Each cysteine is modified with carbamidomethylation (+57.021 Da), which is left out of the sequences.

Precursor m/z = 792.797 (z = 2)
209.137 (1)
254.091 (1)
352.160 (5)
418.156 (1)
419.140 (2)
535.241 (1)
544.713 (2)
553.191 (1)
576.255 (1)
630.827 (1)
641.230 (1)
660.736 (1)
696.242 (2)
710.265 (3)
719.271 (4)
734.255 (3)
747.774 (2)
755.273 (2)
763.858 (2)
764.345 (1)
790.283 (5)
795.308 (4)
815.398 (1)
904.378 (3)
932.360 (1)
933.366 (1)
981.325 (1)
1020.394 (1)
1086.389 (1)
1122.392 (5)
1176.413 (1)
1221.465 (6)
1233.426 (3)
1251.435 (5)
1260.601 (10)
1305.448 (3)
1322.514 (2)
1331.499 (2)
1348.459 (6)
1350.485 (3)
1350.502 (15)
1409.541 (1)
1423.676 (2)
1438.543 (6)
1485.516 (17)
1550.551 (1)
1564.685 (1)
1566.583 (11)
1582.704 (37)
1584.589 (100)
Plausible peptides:
1. VHDGPCEHSSDESE, 0.99
Modifications: only the fixed ones | Backbone bonds with an ion: 9 of 13 | Species: Mus musculus | Measured neutral mass: 1583.579 Da | Termini: one end was not made by the enzyme | Order not shown by the fragments: P5-E7, S9-D11
Peak assignments:
1584.589	precursor
1485.516	y13
1350.502	b12
1221.465	b11
1348.459	y12
352.160	b3
790.283	y7
719.271	b13++
795.308	b7
1233.426	y11
710.265	b13-H2O++
734.255	y13-H2O++
419.140	internal-SSDE
544.713	b10-H2O++
1176.413	y10
932.360	b8
209.137	a2

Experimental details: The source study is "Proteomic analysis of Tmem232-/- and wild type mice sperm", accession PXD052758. Organism(s): Mus musculus. Conditions of this sample: material: sperm from caudal epididymis; time: 8 weeks old; multiplexed genotypes: Tmem232 knockout and wild type. The proteins had been digested by trypsin. Instrument = timsTOF Pro. Multiply charged fragments may be listed at their singly charged m/z, since the data were charge-deconvoluted.